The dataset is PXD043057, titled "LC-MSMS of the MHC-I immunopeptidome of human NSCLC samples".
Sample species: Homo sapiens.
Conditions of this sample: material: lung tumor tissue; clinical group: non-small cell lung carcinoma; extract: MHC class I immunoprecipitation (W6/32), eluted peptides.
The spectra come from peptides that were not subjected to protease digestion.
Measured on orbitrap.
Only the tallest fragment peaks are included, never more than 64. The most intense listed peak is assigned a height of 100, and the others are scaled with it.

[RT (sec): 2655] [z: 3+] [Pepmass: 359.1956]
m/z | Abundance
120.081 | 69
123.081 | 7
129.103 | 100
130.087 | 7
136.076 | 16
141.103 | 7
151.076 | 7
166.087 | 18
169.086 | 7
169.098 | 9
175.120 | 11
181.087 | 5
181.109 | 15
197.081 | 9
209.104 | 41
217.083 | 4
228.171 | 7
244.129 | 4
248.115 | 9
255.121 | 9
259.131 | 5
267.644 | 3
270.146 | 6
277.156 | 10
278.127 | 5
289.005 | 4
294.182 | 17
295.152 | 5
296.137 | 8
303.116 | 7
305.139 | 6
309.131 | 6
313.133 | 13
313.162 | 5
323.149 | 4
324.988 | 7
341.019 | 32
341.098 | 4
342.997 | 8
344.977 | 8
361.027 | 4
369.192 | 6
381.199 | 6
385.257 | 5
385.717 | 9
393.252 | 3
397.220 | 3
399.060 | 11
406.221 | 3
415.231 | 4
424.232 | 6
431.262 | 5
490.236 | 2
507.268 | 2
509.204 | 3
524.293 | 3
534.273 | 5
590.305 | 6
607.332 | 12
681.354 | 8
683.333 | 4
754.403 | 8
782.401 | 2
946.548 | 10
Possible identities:
  HASKQMVKF (confident, 99%)
PTMs: none
Chemical formula: C48H78N14O12S
Monoisotopic mass: 1074.5644 Da
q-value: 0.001
Protein: Aspartate--tRNA ligase, cytoplasmic (DARS1, P14868)
Protein's organism: Homo sapiens
Stretches of unproven order: H1-A2
Fragment matches: 120.081 immonium F; 166.087 y1; 181.109 a2; 209.104 b2; 267.644 b5-H2O++; 277.156 y2-NH3; 278.127 b3-H2O; 294.182 y2; 296.137 b3; 393.252 y3; 406.221 b4-H2O; 415.231 internal ASKQ; 424.232 b4; 507.268 y4-NH3; 524.293 y4; 683.333 b6; 754.403 a7; 782.401 b7